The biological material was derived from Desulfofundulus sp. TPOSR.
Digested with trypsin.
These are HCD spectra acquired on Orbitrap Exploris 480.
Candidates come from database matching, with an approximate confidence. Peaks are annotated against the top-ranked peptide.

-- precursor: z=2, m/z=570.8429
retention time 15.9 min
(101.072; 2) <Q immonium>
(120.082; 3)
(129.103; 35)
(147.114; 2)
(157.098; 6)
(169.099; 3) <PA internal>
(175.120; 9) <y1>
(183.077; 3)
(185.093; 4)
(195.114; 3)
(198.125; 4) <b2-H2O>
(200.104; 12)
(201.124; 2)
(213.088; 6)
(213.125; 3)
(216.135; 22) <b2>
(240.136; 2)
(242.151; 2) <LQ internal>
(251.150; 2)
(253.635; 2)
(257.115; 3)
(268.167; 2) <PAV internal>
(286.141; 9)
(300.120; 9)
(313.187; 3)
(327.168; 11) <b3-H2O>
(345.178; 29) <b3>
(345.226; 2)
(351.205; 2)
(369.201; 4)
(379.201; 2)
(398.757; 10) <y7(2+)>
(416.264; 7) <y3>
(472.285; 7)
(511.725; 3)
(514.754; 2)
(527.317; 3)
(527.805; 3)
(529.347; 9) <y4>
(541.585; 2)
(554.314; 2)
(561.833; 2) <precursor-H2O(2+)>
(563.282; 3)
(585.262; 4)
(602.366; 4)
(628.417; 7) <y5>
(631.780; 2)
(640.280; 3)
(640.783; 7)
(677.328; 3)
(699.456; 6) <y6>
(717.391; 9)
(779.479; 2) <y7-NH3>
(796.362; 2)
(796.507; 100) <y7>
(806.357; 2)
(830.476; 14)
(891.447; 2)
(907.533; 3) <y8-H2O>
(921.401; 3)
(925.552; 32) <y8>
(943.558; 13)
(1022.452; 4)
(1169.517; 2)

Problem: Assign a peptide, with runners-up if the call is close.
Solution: SKEPAVILQR
Estimated confidence: confident
Apparently also in the isolation window: AQILDKEGIR (2+, m/z 571.84): b2 at 200.104, b3 at 313.187, y3 at 345.226, y5 at 602.366, y6 at 717.391, y7 at 830.476, y8 at 943.558